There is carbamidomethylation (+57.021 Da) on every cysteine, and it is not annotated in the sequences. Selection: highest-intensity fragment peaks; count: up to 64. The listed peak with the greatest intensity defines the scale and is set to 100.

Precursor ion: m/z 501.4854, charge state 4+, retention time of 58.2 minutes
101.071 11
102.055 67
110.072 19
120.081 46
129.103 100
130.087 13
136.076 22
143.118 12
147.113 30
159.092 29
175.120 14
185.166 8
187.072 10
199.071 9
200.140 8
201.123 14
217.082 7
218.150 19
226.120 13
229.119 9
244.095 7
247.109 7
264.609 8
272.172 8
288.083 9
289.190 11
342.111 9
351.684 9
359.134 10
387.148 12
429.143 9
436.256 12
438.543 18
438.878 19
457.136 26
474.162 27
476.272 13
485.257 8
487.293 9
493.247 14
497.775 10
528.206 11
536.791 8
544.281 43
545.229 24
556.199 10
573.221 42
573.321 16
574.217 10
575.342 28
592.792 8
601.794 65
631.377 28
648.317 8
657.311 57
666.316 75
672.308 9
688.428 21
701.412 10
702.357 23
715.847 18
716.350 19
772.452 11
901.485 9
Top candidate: WGDDVVEDGEEAKHFAAK, high
PTMs: none; Mass error: +2.8 ppm; Intensity explained: 64%; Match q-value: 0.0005; Cleavage: one end was not made by the enzyme; Residues whose order the peaks leave open: W1-D3, G9-E10
Peak assignments:
101.071 11 ?
102.055 67 imm. E
110.072 19 imm. H
120.081 46 imm. F
129.103 100 y1-H2O
130.087 13 y1-NH3
136.076 22 ?
143.118 12 ?
147.113 30 y1
159.092 29 imm. W
175.120 14 ?
185.166 8 ?
187.072 10 GE internal
199.071 9 ?
200.140 8 y2-H2O
201.123 14 y2-NH3
217.082 7 ?
218.150 19 y2
226.120 13 ?
229.119 9 VE internal
244.095 7 ?
247.109 7 ?
264.609 8 ?
272.172 8 ?
288.083 9 GDD internal
289.190 11 y3
342.111 9 ?
351.684 9 ?
359.134 10 b3
387.148 12 ?
429.143 9 ?
436.256 12 y4
438.543 18 ?
438.878 19 ?
457.136 26 ?
474.162 27 b4
476.272 13 ?
485.257 8 ?
487.293 9 ?
493.247 14 ?
497.775 10 ?
528.206 11 ?
536.791 8 ?
544.281 43 y10^2
545.229 24 ?
556.199 10 ?
573.221 42 b5
573.321 16 y5
574.217 10 ?
575.342 28 ?
592.792 8 y11-H2O^2
601.794 65 y11^2
631.377 28 ?
648.317 8 ?
657.311 57 y12-H2O^2
666.316 75 y12^2
672.308 9 b6
688.428 21 ?
701.412 10 y6
702.357 23 ?
715.847 18 y13^2
716.350 19 y13^2 13C
772.452 11 y7
901.485 9 y8

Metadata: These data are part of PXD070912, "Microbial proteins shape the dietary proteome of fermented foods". Recorded for this sample: material: tempeh; extract: SDS lysate, S-Trap tryptic peptides. Enzymatic digestion was performed using trypsin. Mass spectrometer: Orbitrap Exploris 480. Fragmentation method: HCD.